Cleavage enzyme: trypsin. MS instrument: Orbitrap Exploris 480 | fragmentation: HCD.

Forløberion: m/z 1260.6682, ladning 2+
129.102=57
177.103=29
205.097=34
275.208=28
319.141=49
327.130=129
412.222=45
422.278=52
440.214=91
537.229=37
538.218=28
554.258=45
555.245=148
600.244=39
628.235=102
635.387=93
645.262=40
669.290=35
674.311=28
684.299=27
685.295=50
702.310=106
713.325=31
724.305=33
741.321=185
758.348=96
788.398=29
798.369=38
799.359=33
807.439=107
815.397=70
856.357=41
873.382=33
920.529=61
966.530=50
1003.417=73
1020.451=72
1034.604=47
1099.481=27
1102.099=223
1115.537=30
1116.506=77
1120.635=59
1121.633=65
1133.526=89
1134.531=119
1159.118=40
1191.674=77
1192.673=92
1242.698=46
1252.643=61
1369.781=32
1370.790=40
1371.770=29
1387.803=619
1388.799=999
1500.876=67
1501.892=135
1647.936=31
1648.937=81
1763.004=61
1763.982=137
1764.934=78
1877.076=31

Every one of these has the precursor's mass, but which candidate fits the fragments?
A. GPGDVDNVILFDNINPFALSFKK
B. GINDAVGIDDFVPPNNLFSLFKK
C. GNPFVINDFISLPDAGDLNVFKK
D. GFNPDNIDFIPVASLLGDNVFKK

D.

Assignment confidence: almost certain
Annotated peaks:
275.208,y2
422.278,y3
635.387,y5
807.439,y7
920.529,y8
1120.635,y10
1191.674,y11
1387.803,y13
1500.876,y14
1647.936,y15
1763.004,y16
205.097,b2
319.141,b3
645.262,b6
758.348,b7
873.382,b8
1020.451,b9
1133.526,b10
129.102,y1-H2O
1369.781,y13-H2O
1370.790,y13-NH3
628.235,b6-NH3
741.321,b7-NH3
856.357,b8-NH3
1003.417,b9-NH3
1115.537,b10-H2O
1116.506,b10-NH3
177.103,a2
327.130,internal NPD
440.214,internal PDNI
555.245,internal PDNID
702.310,internal PDNIDF
1121.633,y10+i
1134.531,b10+i
1192.673,y11+i
1388.799,y13+i